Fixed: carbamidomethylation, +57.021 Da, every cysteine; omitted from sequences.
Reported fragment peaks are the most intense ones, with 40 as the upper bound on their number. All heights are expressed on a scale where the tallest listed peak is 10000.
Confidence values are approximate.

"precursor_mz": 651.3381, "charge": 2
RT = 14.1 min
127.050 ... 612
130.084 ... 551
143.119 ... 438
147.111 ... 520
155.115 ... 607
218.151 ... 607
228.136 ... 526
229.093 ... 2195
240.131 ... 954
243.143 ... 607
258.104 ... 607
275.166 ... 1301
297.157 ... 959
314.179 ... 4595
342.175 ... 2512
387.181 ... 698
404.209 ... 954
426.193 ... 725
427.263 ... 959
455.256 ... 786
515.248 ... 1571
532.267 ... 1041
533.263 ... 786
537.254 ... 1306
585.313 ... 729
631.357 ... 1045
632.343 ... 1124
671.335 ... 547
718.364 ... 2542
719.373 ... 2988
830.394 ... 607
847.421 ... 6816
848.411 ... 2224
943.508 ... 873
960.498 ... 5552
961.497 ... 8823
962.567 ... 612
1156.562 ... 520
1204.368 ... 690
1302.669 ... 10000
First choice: GGGGILESVQEGAK [0.99]
PTMs: none
Chemical formula: C54H92N16O21
Monoisotopic mass: 1300.6623 Da
Precursor mass error: -0.5 ppm
Matched intensity: 49%
Order not fixed by the main ion series: none
Fragment ions: 130.084 (y1-17), 147.111 (y1), 218.151 (y2), 229.093 (b4), 275.166 (y3), 314.179 (a5), 342.175 (b5), 387.181 (y4-17), 404.209 (y4), 427.263 (a6), 455.256 (b6), 515.248 (y5-17), 532.267 (y5), 585.313 (y12-18^2+), 671.335 (b8), 718.364 (y7), 830.394 (y8-17), 847.421 (y8), 960.498 (y9)

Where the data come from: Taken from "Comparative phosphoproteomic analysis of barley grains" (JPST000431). The study asks how abscisic acid signalling through protein phosphorylation changes during after-ripening, when barley seed dormancy is lost. Phosphoproteomes of embryos from barley grains were compared. Experimental condition: organism: Hordeum vulgare; material: seed embryo; extract: phosphopeptide enrichment (HAMMOC). For digestion, trypsin was used. For these measurements the instrument was TripleTOF 5600.